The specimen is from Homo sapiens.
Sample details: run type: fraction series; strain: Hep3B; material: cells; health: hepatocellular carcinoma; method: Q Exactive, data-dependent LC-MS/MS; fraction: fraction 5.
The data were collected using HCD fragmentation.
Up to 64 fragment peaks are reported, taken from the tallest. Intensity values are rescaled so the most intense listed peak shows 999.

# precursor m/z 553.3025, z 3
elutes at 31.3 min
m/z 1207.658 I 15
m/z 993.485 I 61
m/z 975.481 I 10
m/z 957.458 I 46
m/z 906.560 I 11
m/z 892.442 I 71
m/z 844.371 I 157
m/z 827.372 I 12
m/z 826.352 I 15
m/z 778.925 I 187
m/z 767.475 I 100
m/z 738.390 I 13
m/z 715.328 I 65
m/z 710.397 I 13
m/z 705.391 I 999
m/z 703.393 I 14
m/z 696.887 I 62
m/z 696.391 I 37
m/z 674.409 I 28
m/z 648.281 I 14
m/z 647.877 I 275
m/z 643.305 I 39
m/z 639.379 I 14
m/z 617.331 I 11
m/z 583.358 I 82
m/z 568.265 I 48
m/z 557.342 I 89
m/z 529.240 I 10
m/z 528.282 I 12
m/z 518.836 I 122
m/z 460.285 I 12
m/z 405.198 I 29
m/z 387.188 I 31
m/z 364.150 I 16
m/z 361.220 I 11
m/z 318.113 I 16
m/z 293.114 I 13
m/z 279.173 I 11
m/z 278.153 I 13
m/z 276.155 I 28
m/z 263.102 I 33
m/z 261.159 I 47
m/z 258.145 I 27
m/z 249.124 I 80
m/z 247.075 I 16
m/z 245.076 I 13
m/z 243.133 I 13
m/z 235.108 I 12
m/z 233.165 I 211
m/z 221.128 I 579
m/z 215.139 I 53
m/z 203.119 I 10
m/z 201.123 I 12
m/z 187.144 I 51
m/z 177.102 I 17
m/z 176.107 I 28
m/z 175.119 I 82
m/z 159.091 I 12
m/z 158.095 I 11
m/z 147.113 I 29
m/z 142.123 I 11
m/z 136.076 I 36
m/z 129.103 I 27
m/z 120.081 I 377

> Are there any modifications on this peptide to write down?
No modification to report.

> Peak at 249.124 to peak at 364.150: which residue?
The interval measures 115.026 and matches aspartate (D), residue mass 115.027.

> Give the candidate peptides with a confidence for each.
- TFDEELRPLPVSVR	99%

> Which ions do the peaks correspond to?
120.081: Imm-F | 158.095: y1-NH3 | 175.119: y1 | 215.139: internal-EL-CO | 221.128: a2 | 235.108: internal-FD-CO | 243.133: internal-EL | 245.076: internal-DE | 249.124: b2 | 263.102: internal-FD | 279.173: y5++ | 361.220: y3 | 364.150: b3 | 460.285: y4 | 518.836: y9++ | 557.342: y5 | 583.358: y10++ | 647.877: y11++ | 696.391: y12-H2O++ | 696.887: y12-NH3++ | 705.391: y12++ | 767.475: y7 | 778.925: y13++ | 906.560: y8-NH3

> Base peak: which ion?
m/z 705.391 is identified as y12++, representing the last 12 residues (DEELRPLPVSVR), charge 2+.

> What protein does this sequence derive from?
26S proteasome non-ATPase regulatory subunit 2 (PSMD2, Q13200), residues 832 to 845.